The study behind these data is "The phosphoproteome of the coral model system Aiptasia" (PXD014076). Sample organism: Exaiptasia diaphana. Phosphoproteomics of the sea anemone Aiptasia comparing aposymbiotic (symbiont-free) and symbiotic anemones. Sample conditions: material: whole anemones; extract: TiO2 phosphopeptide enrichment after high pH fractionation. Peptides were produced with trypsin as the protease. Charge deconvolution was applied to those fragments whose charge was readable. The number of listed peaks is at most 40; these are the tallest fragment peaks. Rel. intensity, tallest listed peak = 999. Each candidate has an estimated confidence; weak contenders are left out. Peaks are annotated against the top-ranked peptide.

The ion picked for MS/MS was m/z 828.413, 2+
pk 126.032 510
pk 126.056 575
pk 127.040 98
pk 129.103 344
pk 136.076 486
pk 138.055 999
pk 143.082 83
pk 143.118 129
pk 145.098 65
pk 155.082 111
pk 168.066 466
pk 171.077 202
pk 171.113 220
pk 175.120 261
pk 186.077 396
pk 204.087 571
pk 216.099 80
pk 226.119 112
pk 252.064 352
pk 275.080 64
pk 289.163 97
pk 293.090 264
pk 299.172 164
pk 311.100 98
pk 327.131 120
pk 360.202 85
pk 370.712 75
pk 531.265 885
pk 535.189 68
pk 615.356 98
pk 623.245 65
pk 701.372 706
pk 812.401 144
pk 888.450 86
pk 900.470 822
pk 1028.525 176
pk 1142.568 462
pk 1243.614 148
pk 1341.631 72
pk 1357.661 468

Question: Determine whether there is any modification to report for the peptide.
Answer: No, none.

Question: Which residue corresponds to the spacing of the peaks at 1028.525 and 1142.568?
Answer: The spacing comes out at 114.043. That corresponds to asparagine (N), residue mass 114.043.

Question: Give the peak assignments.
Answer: 175.120: y1, 289.163: y2, 360.202: y3, 531.265: y5, 701.372: y7, 900.470: y9, 1028.525: y10, 1142.568: y11, 1243.614: y12, 1357.661: y13, 171.113: b2, 299.172: b3, 812.401: y8-17, 143.118: a2, 216.099: internal NT

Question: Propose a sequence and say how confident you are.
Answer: GIQNTNQAQGIGNANR (0.99)

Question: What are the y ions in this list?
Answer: y1, y2, y3, y5, y7, y9, y10, y11, y12 and y13.

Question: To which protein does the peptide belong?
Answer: Ribosome-binding protein 1-like (A0A913XL77), residues 145 to 160.

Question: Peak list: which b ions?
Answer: b2 and b3.

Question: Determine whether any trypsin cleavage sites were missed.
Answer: Missed sites: 0.